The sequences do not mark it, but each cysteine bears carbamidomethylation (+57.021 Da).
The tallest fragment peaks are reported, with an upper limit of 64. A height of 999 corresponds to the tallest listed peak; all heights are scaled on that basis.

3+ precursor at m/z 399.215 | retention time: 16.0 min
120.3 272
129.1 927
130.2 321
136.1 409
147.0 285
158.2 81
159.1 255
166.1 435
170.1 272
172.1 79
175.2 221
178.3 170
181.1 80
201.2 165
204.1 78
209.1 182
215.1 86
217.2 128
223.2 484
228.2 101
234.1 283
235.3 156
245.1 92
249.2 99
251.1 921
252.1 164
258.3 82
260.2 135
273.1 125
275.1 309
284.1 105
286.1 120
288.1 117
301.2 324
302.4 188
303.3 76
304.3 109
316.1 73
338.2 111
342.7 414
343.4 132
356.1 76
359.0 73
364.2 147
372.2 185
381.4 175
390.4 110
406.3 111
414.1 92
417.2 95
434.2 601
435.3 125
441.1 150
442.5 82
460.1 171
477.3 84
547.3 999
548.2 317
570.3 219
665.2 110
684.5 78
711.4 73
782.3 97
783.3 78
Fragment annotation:
| m/z | ion |
|---|---|
| 129.1 | y_1-H2O |
| 147.0 | y_1 |
| 159.1 | b_2 |
| 234.1 | y_2 |
| 251.1 | b_5^2+ |
| 260.2 | b_3 |
| 275.1 | y_5^2+ |
| 356.1 | b_4-NH3 |
| 417.2 | y_4-NH3 |
| 434.2 | y_4 |
| 435.3 | y_4 M+1 |
Peptide call: TGTLQFNTVSK
Estimated probability: 65%
Observed mass: 1194.623 Da

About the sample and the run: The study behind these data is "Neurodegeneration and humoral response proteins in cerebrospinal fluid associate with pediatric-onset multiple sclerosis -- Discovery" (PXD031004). This one is from Homo sapiens. Sample conditions: material: cerebrospinal fluid; time: first demyelinating attack. The enzyme used for digestion was trypsin. Acquisition instrument: Orbitrap Fusion. Fragment tolerance: 0.5 m/z.